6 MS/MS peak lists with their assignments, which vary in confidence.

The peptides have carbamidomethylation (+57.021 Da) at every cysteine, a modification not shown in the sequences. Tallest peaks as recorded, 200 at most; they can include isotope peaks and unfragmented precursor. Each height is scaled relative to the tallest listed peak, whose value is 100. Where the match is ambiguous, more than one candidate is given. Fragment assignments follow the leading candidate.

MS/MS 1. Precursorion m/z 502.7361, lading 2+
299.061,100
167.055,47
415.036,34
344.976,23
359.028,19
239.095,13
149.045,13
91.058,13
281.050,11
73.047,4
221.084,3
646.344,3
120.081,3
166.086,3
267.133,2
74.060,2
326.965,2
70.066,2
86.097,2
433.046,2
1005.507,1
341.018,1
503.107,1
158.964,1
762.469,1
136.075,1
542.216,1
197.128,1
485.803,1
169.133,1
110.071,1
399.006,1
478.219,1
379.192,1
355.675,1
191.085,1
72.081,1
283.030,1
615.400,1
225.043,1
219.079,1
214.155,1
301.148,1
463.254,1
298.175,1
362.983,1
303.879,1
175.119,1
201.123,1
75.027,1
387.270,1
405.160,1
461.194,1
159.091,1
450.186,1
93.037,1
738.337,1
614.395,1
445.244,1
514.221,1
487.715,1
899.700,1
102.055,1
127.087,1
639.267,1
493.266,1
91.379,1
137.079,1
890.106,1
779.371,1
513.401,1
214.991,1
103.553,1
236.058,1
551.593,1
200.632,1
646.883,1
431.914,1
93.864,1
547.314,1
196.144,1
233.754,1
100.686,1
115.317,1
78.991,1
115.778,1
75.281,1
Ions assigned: 70.066 (immonium P), 72.081 (immonium V), 74.060 (immonium T), 110.071 (immonium H), 120.081 (immonium F), 159.091 (immonium W), 166.086 (y1), 191.085 (a2), 219.079 (b2), 267.133 (y2), 405.160 (b3), 445.244 (y4-H2O), 463.254 (y4), 478.219 (b4-CH4SO), 514.221 (a4), 542.216 (b4), 639.267 (b5), 738.337 (b6)
Call: M[+15.9949]AWHPVTF
P(correct): 50%
Lower-ranked matches: MAW[+15.9949]HPVTF (15%)

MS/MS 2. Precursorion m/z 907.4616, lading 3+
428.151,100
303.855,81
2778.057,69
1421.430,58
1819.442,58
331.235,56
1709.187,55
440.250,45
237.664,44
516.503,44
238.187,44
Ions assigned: 331.235 (y3), 440.250 (b4)
Call: TPLQPIISYSDLALN[+0.9840]GM[+15.9949]ADKDEALK
P(correct): 60%

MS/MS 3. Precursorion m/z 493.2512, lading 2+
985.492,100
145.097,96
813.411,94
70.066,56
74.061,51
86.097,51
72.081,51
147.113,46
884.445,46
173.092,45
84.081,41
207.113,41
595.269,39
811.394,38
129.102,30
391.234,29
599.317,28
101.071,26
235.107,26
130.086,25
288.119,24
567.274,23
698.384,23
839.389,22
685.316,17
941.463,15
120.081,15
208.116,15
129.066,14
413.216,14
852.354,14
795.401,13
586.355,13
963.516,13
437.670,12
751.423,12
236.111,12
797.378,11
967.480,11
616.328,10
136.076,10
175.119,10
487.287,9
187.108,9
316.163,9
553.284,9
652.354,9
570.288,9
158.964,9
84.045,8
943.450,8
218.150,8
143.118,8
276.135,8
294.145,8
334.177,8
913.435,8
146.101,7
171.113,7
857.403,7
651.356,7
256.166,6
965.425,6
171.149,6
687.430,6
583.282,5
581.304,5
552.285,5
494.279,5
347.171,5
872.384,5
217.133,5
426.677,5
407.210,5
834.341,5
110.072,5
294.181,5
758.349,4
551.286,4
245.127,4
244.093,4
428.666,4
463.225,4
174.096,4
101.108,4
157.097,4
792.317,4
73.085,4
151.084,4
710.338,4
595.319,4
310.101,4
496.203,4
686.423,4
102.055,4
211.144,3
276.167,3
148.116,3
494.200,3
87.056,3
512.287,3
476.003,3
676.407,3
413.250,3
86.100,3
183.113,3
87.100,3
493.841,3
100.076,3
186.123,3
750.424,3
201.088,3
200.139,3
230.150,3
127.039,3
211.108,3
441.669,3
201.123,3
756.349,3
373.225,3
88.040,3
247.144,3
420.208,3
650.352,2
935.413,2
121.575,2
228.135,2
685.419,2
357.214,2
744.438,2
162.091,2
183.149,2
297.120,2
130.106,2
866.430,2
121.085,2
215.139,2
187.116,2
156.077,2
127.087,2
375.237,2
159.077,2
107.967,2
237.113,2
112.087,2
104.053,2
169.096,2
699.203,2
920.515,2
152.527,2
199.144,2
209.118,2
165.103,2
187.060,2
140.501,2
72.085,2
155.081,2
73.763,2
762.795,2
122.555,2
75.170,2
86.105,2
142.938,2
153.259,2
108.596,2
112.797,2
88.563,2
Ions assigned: 70.066 (immonium P), 72.081 (immonium V), 73.085 (immonium V isotope), 74.061 (a1), 84.081 (immonium K-NH3), 101.108 (immonium K), 120.081 (immonium F), 121.085 (immonium F isotope), 129.102 (y1-H2O), 130.086 (y1-NH3), 130.106 (y1-H2O isotope), 145.097 (a2), 146.101 (a2 isotope), 147.113 (y1), 148.116 (y1 isotope), 155.081 (b2-H2O), 169.096 (VS-H2O internal), 173.092 (b2), 174.096 (b2 isotope), 187.108 (VS internal), 217.133 (PF-CO internal), 245.127 (PF internal), 294.181 (y2), 310.101 (b3), 373.225 (y3-H2O), 391.234 (y3), 407.210 (y7++), 496.203 (b5), 567.274 (a6), 595.269 (b6), 676.407 (y6), 795.401 (y7-H2O), 811.394 (a8), 813.411 (y7), 839.389 (b8), 866.430 (y8-H2O), 884.445 (y8), 985.492 (precursor)
Call: TADVSVPFK plus a sodium ion in place of a proton (+21.982 Da), site not determined
P(correct): 90%

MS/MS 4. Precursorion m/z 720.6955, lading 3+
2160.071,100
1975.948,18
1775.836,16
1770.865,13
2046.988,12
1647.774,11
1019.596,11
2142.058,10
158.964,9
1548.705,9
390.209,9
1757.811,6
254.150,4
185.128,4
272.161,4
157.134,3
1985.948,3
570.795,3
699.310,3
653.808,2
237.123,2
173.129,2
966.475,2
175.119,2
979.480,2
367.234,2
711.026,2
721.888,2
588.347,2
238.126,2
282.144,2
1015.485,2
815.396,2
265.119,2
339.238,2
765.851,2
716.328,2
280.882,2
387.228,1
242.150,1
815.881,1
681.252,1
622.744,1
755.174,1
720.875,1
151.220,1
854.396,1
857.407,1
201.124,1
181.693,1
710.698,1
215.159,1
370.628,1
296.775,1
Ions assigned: none
Call: no confident match

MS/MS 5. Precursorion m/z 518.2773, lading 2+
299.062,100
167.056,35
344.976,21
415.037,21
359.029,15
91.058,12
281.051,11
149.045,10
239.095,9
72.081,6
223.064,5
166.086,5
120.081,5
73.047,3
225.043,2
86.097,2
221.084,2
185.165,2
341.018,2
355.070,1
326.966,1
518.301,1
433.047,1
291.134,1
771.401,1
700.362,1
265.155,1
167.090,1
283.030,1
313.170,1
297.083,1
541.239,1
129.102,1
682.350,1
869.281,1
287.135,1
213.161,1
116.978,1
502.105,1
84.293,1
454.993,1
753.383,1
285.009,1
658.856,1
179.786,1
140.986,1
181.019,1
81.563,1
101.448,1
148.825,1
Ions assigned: 72.081 (immonium V), 86.097 (immonium L/I), 120.081 (immonium F), 166.086 (y1), 167.090 (y1 isotope), 185.165 (a2), 213.161 (b2), 265.155 (y2), 682.350 (b9-H2O), 700.362 (b9), 753.383 (b10-H2O), 771.401 (b10)
Call: IVSGAASGGAVF
P(correct): 80%

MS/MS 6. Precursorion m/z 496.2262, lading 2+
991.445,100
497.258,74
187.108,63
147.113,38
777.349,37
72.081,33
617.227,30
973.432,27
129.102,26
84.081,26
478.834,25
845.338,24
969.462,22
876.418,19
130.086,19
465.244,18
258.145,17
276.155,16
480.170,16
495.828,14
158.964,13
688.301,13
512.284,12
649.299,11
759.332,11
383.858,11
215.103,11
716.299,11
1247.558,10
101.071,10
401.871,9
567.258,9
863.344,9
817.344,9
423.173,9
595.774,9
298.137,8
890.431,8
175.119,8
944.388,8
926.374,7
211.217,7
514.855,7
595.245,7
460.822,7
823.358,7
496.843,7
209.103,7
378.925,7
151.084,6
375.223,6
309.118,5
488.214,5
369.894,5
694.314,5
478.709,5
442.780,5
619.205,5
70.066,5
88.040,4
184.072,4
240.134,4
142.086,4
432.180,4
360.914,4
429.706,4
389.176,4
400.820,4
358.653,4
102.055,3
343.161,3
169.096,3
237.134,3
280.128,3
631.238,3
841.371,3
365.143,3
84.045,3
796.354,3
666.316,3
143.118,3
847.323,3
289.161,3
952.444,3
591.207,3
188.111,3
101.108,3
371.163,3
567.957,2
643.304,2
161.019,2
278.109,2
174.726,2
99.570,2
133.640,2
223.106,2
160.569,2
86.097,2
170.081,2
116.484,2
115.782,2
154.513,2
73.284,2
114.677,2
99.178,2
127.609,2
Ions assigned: 72.081 (immonium V), 84.045 (immonium E-H2O), 84.081 (immonium K-NH3), 88.040 (a1), 101.071 (immonium Q), 101.108 (immonium K), 102.055 (immonium E), 129.102 (y1-H2O), 130.086 (y1-NH3), 147.113 (y1), 187.108 (a2), 188.111 (a2 isotope), 215.103 (b2), 237.134 (HV internal), 258.145 (y2-H2O), 276.155 (y2), 309.118 (b5++), 343.161 (b3), 358.653 (b6++), 365.143 (VQD[+21.9819] internal), 375.223 (y3), 389.176 (y6++), 423.173 (b7++), 429.706 (y7-H2O++), 480.170 (b4), 512.284 (y4), 617.227 (b5), 688.301 (a6), 716.299 (b6), 759.332 (y6-H2O), 777.349 (y6), 817.344 (a7), 845.338 (b7), 876.418 (y7), 991.445 (precursor)
Call: DVQDHVEK with a sodium ion in place of a proton (+21.982 Da) (unlocalised)
P(correct): 90%

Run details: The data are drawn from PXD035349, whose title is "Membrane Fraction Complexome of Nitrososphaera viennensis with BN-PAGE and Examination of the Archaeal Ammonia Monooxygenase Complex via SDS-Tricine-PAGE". Sampled organism(s): Nitrososphaera viennensis EN76. The proteins were cleaved with trypsin. Data acquired on Q Exactive HF. Processing: isotope clusters collapsed and converted to charge 1; other peaks left as measured.